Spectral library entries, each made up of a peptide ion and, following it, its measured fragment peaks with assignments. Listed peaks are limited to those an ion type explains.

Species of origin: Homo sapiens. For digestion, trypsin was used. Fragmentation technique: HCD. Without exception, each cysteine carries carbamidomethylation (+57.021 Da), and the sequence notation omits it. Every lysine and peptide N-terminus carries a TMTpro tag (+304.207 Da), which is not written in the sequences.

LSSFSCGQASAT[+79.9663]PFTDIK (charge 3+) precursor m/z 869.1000
120.080 (537) (Imm-F)
217.133 (328) (PF-CO internal)
245.128 (138) (PF internal)
305.213 (210) (whole tag)
346.117 (135) (CGQ internal)
390.302 (111) (a1)
418.297 (396) (b1)
451.318 (999) (y1)
461.202 (201) (PFTD internal)
505.329 (267) (b2)
512.802 (218) (y6 2+)
554.321 (294) (y7-H3PO4 2+)
564.402 (598) (y2)
574.350 (168) (b3-H2O)
589.839 (163) (y8-H3PO4 2+)
592.361 (438) (b3)
679.429 (422) (y3)
711.434 (166) (a4)
721.419 (110) (b4-H2O)
739.428 (504) (b4)
780.476 (743) (y4)
808.450 (183) (b5-H2O)
826.460 (501) (b5)
836.439 (120) (precursor-H3PO4 3+)
927.544 (272) (y5)
986.490 (226) (b6)
1024.597 (568) (y6)
1043.511 (210) (b7)
1107.634 (197) (y7-H3PO4)
1171.570 (406) (b8)
1242.607 (304) (b9)
1329.639 (167) (b10)
1483.713 (299) (b12-H3PO4)
P(correct): 99%